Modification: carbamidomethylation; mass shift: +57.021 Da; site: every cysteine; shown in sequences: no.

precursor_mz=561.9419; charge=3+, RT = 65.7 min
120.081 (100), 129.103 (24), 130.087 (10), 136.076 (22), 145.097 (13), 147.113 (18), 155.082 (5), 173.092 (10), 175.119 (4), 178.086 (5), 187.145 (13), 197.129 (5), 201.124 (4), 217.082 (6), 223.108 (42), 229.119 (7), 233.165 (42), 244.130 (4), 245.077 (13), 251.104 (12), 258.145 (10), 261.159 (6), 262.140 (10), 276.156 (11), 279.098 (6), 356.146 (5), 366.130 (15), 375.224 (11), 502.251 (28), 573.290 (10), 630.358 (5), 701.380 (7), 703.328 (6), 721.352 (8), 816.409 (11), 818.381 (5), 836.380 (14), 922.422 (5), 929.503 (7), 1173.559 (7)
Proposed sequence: FISYDEIDKAPEEK (very high)
Formula: C76H114N16O27 | Error: -0.0 ppm | Bonds covered: 9 of 13 | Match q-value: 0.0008 | Neutral mass: 1682.804 Da | Order taken from the database: F1-I2, S3-Y4, D5-E6, P11-E12
Fragment matches: 120.081 imm. F | 233.165 a2 | 223.108 int(SY-CO) | 502.251 y4 | 129.103 y1-H2O | 136.076 imm. Y | 147.113 y1 | 366.130 int(SYD) | 245.077 int(DE) | 251.104 int(SY) | 816.409 y7 | 276.156 y2 | 258.145 y2-H2O | 573.290 y5 | 130.087 y1-NH3 | 929.503 y8 | 229.119 int(ID) | 701.380 y6 | 1173.559 y10 | 261.159 b2 | 703.328 y12-H2O++ | 217.082 int(DE-CO) | 279.098 int(YD) | 356.146 int(PEE) | 201.124 int(IS) | 244.130 int(DK)

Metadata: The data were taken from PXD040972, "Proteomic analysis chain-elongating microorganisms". Sample details: organism: Clostridium kluyveri-dominated enrichment culture; material: cell pellet; medium: mineral medium. Enzyme: trypsin. Fragmentation: HCD; instrument: Q Exactive.